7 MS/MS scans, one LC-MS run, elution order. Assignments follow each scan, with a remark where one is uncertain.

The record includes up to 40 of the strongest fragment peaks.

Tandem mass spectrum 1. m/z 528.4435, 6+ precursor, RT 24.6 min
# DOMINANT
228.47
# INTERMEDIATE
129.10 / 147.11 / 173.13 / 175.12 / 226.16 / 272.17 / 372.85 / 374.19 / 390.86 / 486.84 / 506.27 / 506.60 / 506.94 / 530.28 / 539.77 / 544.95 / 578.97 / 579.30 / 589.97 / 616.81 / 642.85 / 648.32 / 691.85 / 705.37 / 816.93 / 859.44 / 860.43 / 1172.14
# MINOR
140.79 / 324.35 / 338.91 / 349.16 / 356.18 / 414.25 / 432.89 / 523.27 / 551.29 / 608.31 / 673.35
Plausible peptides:
- GGKMPGGPKPGGGPGLSTPGGHPKPPHRGGGEPR (90%)
Precursor mass error: +0.3 ppm
Peak annotations: 642.85 y12 2+, 544.95 y16 3+, 272.17 y2, 616.81 b15 2+, 530.28 y10 2+, 374.19 b4, 539.77 b13 2+, 175.12 y1, 816.93 y16 2+, 579.30 b14-H2O 2+, 673.35 b16 2+, 349.16 int PGGH, 608.31 b15-NH3 2+, 356.18 b4-H2O

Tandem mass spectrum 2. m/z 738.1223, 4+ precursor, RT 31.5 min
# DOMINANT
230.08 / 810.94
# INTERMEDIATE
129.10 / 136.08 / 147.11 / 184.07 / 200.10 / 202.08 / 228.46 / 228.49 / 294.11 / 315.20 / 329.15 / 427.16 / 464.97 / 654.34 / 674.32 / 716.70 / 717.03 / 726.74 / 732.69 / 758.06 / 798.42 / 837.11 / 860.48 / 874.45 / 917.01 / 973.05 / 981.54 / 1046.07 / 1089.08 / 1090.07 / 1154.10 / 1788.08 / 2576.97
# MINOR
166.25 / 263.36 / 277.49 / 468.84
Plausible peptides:
- NDVGGGGSESQELVPRPGGNNKEKEVPAK (90%)
Precursor mass error: +0.4 ppm
Peak annotations: 230.08 b2, 810.94 y15 2+, 315.20 y3, 981.54 y18 2+, 329.15 b3, 1089.08 y20 2+, 860.48 y16 2+, 129.10 y1-H2O, 874.45 y26 3+, 917.01 y17 2+, 202.08 a2, 147.11 y1, 798.42 y22 3+

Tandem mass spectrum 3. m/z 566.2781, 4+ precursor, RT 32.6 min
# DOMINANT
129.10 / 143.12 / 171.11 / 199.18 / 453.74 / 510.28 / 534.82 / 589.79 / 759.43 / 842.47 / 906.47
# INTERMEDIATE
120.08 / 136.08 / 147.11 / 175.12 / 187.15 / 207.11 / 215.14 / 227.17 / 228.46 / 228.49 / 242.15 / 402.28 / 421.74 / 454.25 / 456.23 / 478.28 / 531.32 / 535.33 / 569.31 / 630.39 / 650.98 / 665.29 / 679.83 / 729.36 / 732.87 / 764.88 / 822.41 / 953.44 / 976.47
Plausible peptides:
- LTPSGYEWGRQNTDKGNNPK (60%)
Peak annotations: 129.10 y1-H2O, 136.08 imm Y, 650.98 y17 3+, 215.14 b2, 822.41 y14 2+, 147.11 y1, 187.15 a2
Further peaks fit a co-eluting peptide: ILM[Oxidation]EVEKVR/2 at m/z 566.82, with 175.12 y1, 227.17 b2, 402.28 y3, 531.32 y4, 630.39 y5, 759.43 y6, 906.47 y7

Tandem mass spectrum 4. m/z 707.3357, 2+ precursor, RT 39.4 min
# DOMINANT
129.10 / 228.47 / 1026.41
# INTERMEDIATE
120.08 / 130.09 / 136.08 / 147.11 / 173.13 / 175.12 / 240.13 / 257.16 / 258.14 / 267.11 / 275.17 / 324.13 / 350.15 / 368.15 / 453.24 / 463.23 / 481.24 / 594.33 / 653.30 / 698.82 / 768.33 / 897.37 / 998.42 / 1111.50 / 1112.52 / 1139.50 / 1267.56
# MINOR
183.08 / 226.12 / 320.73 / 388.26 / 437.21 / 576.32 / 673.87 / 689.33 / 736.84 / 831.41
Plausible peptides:
- FRSFDDEEIQK (99%)
Precursor mass error: -0.3 ppm
Peak annotations: 1026.41 b8, 129.10 y1-H2O, 258.14 y2-NH3, 1139.50 b9, 768.33 b6, 147.11 y1, 130.09 y1-NH3, 257.16 y2-H2O, 897.37 b7, 1267.56 b10, 653.30 b5, 120.08 imm F, 998.42 a8, 275.17 y2, 698.82 parent-NH3 2+, 388.26 y3

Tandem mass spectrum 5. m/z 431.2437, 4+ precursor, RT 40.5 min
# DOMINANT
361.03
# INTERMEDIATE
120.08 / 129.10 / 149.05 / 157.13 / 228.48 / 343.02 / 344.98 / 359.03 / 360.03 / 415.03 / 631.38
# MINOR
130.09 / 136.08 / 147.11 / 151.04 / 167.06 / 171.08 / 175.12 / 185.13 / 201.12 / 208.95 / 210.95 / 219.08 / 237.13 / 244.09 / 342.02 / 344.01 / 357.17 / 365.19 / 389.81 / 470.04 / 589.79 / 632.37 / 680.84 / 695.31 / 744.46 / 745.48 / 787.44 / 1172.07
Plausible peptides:
- AIVHQTDNVIDQLKK (90%)
Precursor mass error: -0.9 ppm
Peak annotations: 129.10 y1-H2O, 157.13 a2, 631.38 y5, 147.11 y1, 130.09 y1-NH3, 185.13 b2, 744.46 y6

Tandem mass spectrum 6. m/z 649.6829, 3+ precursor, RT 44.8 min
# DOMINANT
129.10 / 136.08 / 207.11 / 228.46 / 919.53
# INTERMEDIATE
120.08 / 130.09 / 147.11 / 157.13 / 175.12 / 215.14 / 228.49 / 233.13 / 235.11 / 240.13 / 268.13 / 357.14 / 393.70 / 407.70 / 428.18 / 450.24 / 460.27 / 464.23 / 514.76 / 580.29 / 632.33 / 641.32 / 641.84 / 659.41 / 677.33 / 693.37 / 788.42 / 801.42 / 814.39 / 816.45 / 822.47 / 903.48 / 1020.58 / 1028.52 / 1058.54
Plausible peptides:
- AYNKEAHLTPYSLQAIK (99%)
Precursor mass error: +0.4 ppm
Peak annotations: 136.08 imm Y, 919.53 y8, 207.11 a2, 129.10 y1-H2O, 407.70 b7 2+, 147.11 y1, 814.39 b7, 460.27 y8 2+, 235.11 b2, 130.09 y1-NH3, 1020.58 y9, 659.41 y6, 677.33 b6, 822.47 y7, 514.76 b9 2+, 215.14 int LT, 464.23 b8 2+, 1028.52 b9

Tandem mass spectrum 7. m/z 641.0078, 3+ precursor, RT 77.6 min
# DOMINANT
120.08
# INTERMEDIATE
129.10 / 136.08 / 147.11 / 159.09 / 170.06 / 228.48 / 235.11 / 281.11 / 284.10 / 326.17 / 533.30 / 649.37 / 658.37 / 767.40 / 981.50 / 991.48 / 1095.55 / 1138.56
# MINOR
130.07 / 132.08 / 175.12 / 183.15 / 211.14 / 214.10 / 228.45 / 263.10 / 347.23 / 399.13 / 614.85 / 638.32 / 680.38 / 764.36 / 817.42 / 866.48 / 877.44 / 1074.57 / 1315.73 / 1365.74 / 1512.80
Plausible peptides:
- KFLALLREEGASPLDFD (60%)
Peak annotations: 120.08 imm F, 326.17 int PLD, 658.37 b12 2+, 281.11 y2, 649.37 b12-H2O 2+, 1315.73 b12, 263.10 y2-H2O, 614.85 b11 2+
Further peaks fit a co-eluting peptide: GSAGPMRLYVGSLHFNITEDMLR/4 at m/z 641.82, with 175.12 y1, 764.36 y6, 877.44 y7, 991.48 y8, 1138.56 y9

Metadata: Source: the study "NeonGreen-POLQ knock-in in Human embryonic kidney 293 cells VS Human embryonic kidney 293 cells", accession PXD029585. Sample source (organism): Homo sapiens. Pull-down of endogenously NeonGreen-tagged DNA polymerase theta (Polθ) from nuclear extracts of HEK-293T knock-in cells to identify its binding partners, compared with the same beads incubated in extracts of untagged parental HEK cells. The study addresses how Polθ repairs DNA double-strand breaks in mitosis and interacts with homologous recombination proteins; three independent experiments were analysed. Recorded for this sample: strain: HEK-293T; material: nuclear extract; extract: mNeonGreen-Trap immunoprecipitation. Protein cleavage by trypsin. For these measurements the instrument was Orbitrap Exploris 480 and fragmentation was done by HCD.